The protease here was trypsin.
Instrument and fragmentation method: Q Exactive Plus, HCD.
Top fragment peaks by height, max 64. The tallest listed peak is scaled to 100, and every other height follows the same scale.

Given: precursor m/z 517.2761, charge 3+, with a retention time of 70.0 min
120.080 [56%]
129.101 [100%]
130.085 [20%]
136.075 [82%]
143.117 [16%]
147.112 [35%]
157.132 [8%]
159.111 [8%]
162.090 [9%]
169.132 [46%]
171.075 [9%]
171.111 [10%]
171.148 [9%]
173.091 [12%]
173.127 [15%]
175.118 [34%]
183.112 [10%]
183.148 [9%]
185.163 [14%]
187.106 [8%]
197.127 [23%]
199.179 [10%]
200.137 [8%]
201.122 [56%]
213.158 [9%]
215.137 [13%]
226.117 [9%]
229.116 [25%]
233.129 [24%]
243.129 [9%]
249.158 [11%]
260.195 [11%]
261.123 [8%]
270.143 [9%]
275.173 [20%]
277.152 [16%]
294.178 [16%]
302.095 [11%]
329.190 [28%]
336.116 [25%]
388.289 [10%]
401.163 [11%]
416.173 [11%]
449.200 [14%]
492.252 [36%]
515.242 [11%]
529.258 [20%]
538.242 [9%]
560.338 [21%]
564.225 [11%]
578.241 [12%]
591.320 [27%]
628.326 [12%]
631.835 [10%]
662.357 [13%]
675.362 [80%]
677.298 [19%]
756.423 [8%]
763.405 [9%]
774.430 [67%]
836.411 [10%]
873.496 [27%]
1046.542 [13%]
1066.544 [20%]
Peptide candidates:
#1 VEGDYLVVN(+0.98)GDKIK, probability 0.99
Formula: C69H112N16O24 | Precursor mass error: +1.9 ppm | Intensity explained: 47% | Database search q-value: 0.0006 | Precursor neutral mass: 1548.806 Da | Residues whose order the peaks leave open: V1-E2, G3-D4, G10-D11
Interpreted peaks:
- y1-H2O, 129.101
- immonium Y, 136.075
- y6, 675.362
- y7, 774.430
- a2, 201.122
- y1, 147.112
- y8, 873.496
- b2, 229.116
- int. GDY, 336.116
- y5, 560.338
- y1-NH3, 130.085
- int. GDYL, 449.200
- b5, 564.225
- b4, 401.163
- int. N(+0.98)GDK, 416.173
- int. EGD, 302.095
- y2, 260.195
- y3, 388.289
- y7-H2O, 756.423